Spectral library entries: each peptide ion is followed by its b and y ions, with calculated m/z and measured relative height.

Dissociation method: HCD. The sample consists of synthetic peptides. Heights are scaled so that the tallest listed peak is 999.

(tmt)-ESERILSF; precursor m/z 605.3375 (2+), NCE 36
* 166.086 [500] "y1"
* 253.118 [666] "y2"
* 359.213 [395] "b1"
* 366.202 [999] "y3"
* 422.740 [229] "b5++"
* 446.245 [250] "b2"
* 479.282 [229] "b6++"
* 522.798 [354] "b7++"
* 575.287 [583] "b3"
* 635.388 [291] "y5"
* 731.389 [83] "b4"
* 764.430 [62] "y6"
* 851.462 [520] "y7"

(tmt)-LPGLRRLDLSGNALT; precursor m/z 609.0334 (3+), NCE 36
* 120.066 [282] "y1"
* 233.150 [174] "y2"
* 343.254 [217] "b1"
* 383.760 [43] "b5++"
* 461.811 [87] "b6++"
* 518.353 [43] "b7++"
* 575.867 [673] "b8++"
* 610.413 [22] "b4"
* 632.409 [22] "b9++"
* 675.367 [43] "y7"
* 704.435 [87] "b11++"
* 741.923 [65] "y14++"
* 761.457 [999] "b12++"
* 796.975 [673] "b13++"
* 853.517 [87] "b14++"

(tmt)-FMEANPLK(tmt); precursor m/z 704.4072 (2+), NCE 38
* 376.276 [949] "y1"
* 377.239 [609] "b1"
* 489.360 [120] "y2"
* 508.279 [300] "b2"
* 586.413 [999] "y3"
* 637.322 [519] "b3"
* 700.456 [250] "y4"
* 708.359 [390] "b4"
* 771.493 [190] "y5"
* 822.402 [609] "b5"
* 900.535 [100] "y6"
* 919.455 [60] "b6"
* 1031.576 [150] "y7"
* 1032.539 [120] "b7"

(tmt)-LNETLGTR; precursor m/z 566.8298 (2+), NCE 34
* 175.119 [999] "y1"
* 276.167 [40] "y2"
* 333.188 [70] "y3"
* 343.254 [420] "b1"
* 446.272 [80] "y4"
* 457.297 [120] "b2"
* 547.320 [390] "y5"
* 586.340 [380] "b3"
* 676.362 [60] "y6"
* 687.387 [370] "b4"
* 790.405 [270] "y7"
* 800.472 [230] "b5"
* 857.493 [200] "b6"

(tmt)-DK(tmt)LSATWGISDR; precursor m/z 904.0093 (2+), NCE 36
* 175.119 [999] "y1"
* 290.146 [30] "y2"
* 345.197 [230] "b1"
* 377.178 [90] "y3"
* 537.832 [110] "b6++"
* 547.283 [100] "y5"
* 630.871 [90] "b7++"
* 659.382 [490] "b8++"
* 702.455 [190] "b2"
* 715.924 [150] "b9++"
* 731.914 [919] "y11++"
* 733.363 [100] "y6"
* 759.440 [80] "b10++"
* 815.539 [100] "b3"
* 816.953 [290] "b11++"
* 834.410 [120] "y7"
* 902.571 [100] "b4"
* 905.448 [100] "y8"
* 973.608 [120] "b5"
* 992.480 [200] "y9"
* 1074.656 [140] "b6"
* 1105.564 [100] "y10"
* 1260.735 [80] "b7"
* 1317.757 [110] "b8"
* 1462.822 [150] "y11"
* 1632.900 [320] "b11"

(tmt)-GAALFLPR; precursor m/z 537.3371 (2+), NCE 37
* 175.119 [220] "y1"
* 272.172 [240] "y2"
* 287.192 [70] "b1"
* 358.229 [110] "b2"
* 385.256 [40] "y3"
* 429.266 [260] "b3"
* 532.324 [70] "y4"
* 542.350 [779] "b4"
* 645.408 [80] "y5"
* 689.418 [999] "b5"
* 716.445 [90] "y6"
* 787.482 [70] "y7"
* 802.502 [370] "b6"

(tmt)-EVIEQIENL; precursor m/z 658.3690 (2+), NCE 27
* 132.102 [50] "y1"
* 246.145 [290] "y2"
* 359.213 [90] "b1"
* 375.187 [80] "y3"
* 458.281 [90] "b2"
* 571.365 [330] "b3"
* 700.408 [260] "b4"
* 828.466 [999] "b5"
* 941.551 [340] "b6"
* 1070.593 [420] "b7"
* 1184.636 [40] "b8"